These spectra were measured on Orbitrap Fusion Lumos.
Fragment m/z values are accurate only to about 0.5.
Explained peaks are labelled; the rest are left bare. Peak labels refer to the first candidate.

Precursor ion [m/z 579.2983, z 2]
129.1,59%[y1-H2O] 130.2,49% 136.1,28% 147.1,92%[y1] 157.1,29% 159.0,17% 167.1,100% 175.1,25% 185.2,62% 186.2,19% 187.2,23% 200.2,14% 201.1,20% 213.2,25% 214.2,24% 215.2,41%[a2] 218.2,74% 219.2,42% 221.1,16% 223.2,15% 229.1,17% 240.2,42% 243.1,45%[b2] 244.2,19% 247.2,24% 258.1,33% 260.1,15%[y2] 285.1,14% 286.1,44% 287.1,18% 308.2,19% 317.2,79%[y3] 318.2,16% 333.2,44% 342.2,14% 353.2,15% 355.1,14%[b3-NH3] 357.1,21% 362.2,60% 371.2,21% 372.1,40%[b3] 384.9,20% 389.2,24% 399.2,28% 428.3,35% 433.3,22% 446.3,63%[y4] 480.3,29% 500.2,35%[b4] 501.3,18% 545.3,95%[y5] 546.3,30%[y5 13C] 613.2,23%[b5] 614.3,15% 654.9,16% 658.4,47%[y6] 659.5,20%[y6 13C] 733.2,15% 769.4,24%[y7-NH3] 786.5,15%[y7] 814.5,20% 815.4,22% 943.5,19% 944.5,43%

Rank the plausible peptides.
- [Ammonia-loss]-QMEQIVEGIK, 0.99

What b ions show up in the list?
b2, b3, b4 and b5.